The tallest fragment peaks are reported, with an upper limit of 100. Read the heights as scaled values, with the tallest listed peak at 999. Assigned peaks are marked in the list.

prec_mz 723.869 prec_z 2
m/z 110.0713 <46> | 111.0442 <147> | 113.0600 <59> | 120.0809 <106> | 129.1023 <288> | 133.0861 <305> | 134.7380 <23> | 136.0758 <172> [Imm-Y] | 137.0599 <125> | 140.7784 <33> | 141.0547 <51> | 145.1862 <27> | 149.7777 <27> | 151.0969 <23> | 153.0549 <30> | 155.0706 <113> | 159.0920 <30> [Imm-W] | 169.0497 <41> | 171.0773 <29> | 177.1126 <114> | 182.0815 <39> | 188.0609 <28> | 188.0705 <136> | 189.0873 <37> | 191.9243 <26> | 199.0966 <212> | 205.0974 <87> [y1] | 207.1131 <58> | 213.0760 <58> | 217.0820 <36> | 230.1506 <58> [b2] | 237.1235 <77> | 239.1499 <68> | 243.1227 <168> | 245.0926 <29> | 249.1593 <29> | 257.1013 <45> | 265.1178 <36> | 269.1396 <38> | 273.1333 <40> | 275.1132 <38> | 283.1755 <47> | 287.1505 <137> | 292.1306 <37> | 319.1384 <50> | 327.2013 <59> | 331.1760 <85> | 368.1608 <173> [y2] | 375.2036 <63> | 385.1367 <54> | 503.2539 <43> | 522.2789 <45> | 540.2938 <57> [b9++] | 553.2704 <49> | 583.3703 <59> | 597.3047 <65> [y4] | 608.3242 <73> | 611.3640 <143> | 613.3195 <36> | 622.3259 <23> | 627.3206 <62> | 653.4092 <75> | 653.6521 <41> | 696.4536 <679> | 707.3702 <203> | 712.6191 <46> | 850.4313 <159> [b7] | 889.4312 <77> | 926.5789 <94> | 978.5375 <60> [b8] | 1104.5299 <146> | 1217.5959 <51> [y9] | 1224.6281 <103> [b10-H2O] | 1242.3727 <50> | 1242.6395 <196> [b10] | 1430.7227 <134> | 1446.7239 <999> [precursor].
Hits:
#1 KTSELYQKTYW (99%)
Modifications: none; Matched intensity: 29%; Bonds covered: 5 of 10

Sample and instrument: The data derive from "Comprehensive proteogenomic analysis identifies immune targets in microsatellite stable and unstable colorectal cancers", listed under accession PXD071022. Taxon: Homo sapiens. Sample details: material: primary tumor tissue (colon); clinical group: colorectal adenocarcinoma; extract: HLA class I peptides (W6/32 immunoprecipitation). Note that the peptides were measured with no protease digestion. Measured on Orbitrap Ascend.